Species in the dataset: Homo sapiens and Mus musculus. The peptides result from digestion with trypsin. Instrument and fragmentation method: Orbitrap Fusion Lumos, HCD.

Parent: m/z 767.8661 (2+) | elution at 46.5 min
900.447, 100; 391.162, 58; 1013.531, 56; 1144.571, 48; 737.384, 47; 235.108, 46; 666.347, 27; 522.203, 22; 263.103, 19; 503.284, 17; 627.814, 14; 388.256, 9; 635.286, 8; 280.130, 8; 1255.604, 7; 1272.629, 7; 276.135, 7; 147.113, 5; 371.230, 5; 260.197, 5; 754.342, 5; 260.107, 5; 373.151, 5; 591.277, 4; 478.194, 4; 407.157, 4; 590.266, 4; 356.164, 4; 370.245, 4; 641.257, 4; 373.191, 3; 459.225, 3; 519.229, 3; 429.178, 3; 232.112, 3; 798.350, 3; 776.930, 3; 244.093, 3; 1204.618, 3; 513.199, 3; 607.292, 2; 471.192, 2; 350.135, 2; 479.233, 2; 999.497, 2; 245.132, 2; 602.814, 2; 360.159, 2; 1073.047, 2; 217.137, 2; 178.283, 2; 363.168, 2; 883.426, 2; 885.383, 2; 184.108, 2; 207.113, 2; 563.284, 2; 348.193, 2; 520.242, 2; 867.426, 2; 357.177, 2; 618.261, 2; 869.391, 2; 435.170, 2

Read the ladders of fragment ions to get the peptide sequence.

With a charge of 2+, the precursor at m/z 767.8661 amounts to 1533.718 Da as a neutral molecule.

y-ion ladder, read starting at the C-terminus, from H2O plus a proton (19.018):
y1 147.113: +128.095 = K
y2 260.197: +113.084 = L/I
y3 388.256: +128.059 = Q
y4 503.284: +115.028 = D
y5 666.347: +163.063 = Y
y6 737.384: +71.037 = A
y7 900.447: +163.063 = Y
y8 1013.531: +113.084 = L/I
y9 1144.571: +131.040 = M
y10 1272.629: +128.058 = Q
Beyond the last y ion, up to the whole peptide (MH+): 262.10 = a gap consistent with D + F, or M + M

b series, N-terminal residue first, counted from a proton (1.007):
b2 263.103: +262.096 = a gap consistent with D + F, or M + M
b3 391.162: +128.059 = Q
b4 522.203: +131.041 = M
b5 635.286: +113.083 = L/I
b6 798.350: +163.064 = Y
b7 869.391: +71.041 = A

Together the steps give {262.096}QMLYAYDQLK, with each open stretch written as its mass. L is written for L/I.

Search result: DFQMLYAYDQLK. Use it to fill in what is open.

262.096: DF, 262.095 by calculation
The peptide's calculated mass is 1533.717 Da.

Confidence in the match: confident, 99%
Annotation:
  147.113 y1
  217.137 ML-CO internal
  232.112 QM-CO internal
  235.108 a2
  244.093 DQ internal
  245.132 ML internal
  260.107 QM internal
  260.197 y2
  263.103 b2
  276.135 FQ internal
  348.193 LYA internal
  350.135 AYD internal
  357.177 DQL internal
  363.168 a3
  370.245 y3-H2O
  371.230 y3-NH3
  373.151 b3-H2O
  373.191 QML internal
  388.256 y3
  391.162 b3
  407.157 YDQ internal
  478.194 AYDQ internal
  479.233 MLYA internal
  503.284 y4
  513.199 YAYD internal
  520.242 YDQL internal
  522.203 b4
  607.292 a5
  618.261 b5-NH3
  627.814 y10-H2O²⁺
  635.286 b5
  666.347 y5
  737.384 y6
  798.350 b6
  869.391 b7
  883.426 y7-NH3
  900.447 y7
  1013.531 y8
  1144.571 y9
  1255.604 y10-NH3
  1272.629 y10